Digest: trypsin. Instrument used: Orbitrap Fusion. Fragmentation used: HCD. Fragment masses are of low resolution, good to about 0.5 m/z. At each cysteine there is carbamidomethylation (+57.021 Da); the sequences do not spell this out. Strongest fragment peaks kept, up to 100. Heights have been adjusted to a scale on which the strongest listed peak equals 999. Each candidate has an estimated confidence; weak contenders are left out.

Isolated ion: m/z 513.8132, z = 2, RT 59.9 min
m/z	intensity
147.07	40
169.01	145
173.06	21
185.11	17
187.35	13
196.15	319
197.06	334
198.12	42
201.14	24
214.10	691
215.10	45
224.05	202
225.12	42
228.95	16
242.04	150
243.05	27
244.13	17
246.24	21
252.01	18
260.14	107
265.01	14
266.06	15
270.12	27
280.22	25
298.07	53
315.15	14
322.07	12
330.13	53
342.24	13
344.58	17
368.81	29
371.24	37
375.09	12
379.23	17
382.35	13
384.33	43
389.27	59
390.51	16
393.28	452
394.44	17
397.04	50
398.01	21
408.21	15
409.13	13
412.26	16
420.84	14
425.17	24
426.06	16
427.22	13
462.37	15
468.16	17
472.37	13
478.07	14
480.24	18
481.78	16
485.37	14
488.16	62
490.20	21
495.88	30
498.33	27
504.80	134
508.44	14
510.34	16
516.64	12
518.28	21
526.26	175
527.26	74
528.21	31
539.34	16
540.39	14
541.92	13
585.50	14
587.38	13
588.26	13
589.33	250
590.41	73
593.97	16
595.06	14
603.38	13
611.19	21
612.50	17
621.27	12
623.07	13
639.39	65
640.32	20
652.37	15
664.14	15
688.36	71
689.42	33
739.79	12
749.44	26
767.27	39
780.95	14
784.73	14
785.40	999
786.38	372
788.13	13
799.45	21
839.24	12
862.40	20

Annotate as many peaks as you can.
147.07 (y1), 214.10 (a2), 224.05 (b2-18), 242.04 (b2), 260.14 (y2), 371.24 (y3-18), 389.27 (y3), 393.28 (y7^2), 488.16 (y4), 504.80 (p-18^2), 589.33 (y5), 590.41 (y5+i), 688.36 (y6), 689.42 (y6+i), 749.44 (b7-18), 785.40 (y7), 786.38 (y7+i), 862.40 (b8-18)

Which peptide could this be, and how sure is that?
QIPVTVELK
Estimated confidence: high

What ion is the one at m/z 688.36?
The signal at m/z 688.36 corresponds to y6, namely the last 6 residues (VTVELK), charge 1+.